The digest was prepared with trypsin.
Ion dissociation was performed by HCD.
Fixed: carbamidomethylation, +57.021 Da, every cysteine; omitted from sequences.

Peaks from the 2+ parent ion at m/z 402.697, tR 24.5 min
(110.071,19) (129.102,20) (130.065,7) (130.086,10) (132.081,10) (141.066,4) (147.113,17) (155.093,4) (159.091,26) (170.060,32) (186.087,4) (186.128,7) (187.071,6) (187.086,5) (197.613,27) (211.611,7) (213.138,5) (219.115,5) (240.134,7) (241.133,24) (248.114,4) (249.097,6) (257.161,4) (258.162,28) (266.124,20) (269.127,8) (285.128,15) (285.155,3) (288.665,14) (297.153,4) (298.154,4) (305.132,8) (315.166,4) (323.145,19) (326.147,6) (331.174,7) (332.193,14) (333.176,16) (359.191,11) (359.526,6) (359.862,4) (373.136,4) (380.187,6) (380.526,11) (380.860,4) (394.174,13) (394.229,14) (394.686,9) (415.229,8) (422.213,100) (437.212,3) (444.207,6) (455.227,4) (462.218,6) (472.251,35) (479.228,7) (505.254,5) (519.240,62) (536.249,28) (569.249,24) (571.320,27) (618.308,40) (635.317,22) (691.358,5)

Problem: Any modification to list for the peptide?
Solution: No.

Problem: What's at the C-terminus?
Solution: That is lysine (K).

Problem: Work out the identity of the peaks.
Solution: 129.102: y1-H2O | 130.086: y1-NH3 | 147.113: y1 | 159.091: immonium W | 258.162: a2 | 315.166: y3-H2O | 333.176: y3 | 373.136: int(GEGE) | 444.207: y4-H2O | 462.218: y4 | 519.240: y5 | 618.308: y6

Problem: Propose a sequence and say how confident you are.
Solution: WVGEGEK
Assignment confidence: 99%

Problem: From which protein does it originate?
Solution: Fidgetin-like protein 1 (FIGNL1, Q6PIW4), residues 474 to 480.

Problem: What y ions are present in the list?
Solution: y1, y3, y4, y5 and y6.